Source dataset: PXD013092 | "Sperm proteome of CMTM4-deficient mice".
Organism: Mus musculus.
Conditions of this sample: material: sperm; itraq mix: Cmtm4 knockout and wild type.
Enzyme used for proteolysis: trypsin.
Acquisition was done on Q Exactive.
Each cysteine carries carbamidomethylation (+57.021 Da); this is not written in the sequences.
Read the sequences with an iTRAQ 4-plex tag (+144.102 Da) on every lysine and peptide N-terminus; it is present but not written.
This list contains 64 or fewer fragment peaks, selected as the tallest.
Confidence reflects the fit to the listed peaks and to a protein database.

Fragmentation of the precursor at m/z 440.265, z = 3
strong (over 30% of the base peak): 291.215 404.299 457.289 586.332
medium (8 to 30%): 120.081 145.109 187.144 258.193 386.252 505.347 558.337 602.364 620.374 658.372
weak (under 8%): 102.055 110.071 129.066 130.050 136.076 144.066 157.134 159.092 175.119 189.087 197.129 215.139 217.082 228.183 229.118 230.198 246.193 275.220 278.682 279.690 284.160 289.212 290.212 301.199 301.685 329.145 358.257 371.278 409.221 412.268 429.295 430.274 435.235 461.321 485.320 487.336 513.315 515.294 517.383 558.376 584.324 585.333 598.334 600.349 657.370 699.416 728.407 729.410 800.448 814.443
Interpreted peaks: 291.215 -> y1, 404.299 -> y2, 505.347 -> y3, 620.374 -> y4, 258.193 -> b1, 386.252 -> b2, 457.289 -> b3, 586.332 -> b4, 699.416 -> b5, 814.443 -> b6, 487.336 -> y3-H2O, 602.364 -> y4-H2O, 301.685 -> y4-H2O^2, 230.198 -> a1, 358.257 -> a2, 429.295 -> a3, 558.337 -> a4, 187.144 -> int. TL-CO, 189.087 -> int. DT-CO, 197.129 -> int. TL-H2O, 215.139 -> int. TL, 217.082 -> int. DT, 229.118 -> int. ID, 329.145 -> int. QAE, 102.055 -> immonium E, 145.109 -> cleaved tag
Peptide call: LQAEIDTLK (very strong)
Molecular formula: C53[13C]6H103N13[15N]2O18 | Explained intensity: 73% | Precursor neutral mass: 1317.773 Da | Order taken from the database: none